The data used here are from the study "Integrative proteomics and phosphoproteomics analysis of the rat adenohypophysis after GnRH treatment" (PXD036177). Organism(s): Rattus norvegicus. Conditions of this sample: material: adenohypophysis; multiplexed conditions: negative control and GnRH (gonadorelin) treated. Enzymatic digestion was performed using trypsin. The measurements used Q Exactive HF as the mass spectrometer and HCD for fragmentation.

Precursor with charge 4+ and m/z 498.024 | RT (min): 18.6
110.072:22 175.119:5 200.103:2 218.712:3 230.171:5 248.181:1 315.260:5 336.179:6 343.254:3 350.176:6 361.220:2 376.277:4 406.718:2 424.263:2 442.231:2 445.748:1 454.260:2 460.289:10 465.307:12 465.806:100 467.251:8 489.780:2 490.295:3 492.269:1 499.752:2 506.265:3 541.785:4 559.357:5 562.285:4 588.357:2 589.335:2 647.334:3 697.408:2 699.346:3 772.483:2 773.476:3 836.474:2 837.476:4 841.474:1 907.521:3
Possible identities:
  (tmt)-ATC(cam)HLAQAPNHVVVSR	secure
Modified residues: a TMT 6/10/11-plex tag on the N-terminus and carbamidomethylation on C3
Elemental formula: C82[13C]4H142N27[15N]O24S
Intensity explained: 32%
Backbone bonds with an ion: 10 of 15
Observed mass: 1988.067 Da
Ions assigned: H immonium at 110.072, y4 at 460.289, b4++ at 350.176, tag ion at 230.171, y5 at 559.357, y1 at 175.119, b3 at 562.285, b8++ at 541.785, b7++ at 506.265, b10++ at 647.334, b4 at 699.346, y8 at 907.521, y9++ at 489.780, b5++ at 406.718, y8++ at 454.260, y3 at 361.220, y8-NH3++ at 445.748